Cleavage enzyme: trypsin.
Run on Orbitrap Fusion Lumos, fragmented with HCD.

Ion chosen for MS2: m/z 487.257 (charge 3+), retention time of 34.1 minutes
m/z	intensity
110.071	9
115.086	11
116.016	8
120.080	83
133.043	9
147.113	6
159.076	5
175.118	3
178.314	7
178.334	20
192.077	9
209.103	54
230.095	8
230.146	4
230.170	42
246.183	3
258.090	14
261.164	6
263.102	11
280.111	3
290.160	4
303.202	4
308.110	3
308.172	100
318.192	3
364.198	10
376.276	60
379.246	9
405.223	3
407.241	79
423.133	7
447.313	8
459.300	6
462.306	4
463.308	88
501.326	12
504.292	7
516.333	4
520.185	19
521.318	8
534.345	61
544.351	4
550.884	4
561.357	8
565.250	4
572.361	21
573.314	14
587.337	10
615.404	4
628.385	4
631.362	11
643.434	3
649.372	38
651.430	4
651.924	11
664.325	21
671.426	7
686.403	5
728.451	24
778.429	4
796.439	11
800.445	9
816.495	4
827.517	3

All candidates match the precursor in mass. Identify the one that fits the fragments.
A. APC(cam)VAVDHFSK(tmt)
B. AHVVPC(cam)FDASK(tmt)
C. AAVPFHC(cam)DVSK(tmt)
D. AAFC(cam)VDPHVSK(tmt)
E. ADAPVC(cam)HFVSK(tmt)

AHVVPC(cam)FDASK(tmt), labeled B. Matched b and y fragment ions: 2 for A, 10 for B, 2 for C, 2 for D and 2 for E.

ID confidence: 0.99
Peak identities: 308.172 = b3, 463.308 = y2, 120.080 = imm. F, 407.241 = b4, 534.345 = y3, 376.276 = y1, 209.103 = b2, 230.170 = tag ion, 649.372 = y4, 664.325 = b6, 520.185 = internal-PC(cam)FD, 258.090 = internal-PC(cam), 263.102 = internal-FD, 631.362 = y4-H2O, 796.439 = y5, 110.071 = imm. H, 133.043 = imm. C(cam), 379.246 = a4, 230.095 = internal-PC(cam)-CO, 504.292 = b5, 423.133 = internal-C(cam)FD, 159.076 = internal-AS, 516.333 = y3-H2O, 778.429 = y5-H2O, 290.160 = b3-H2O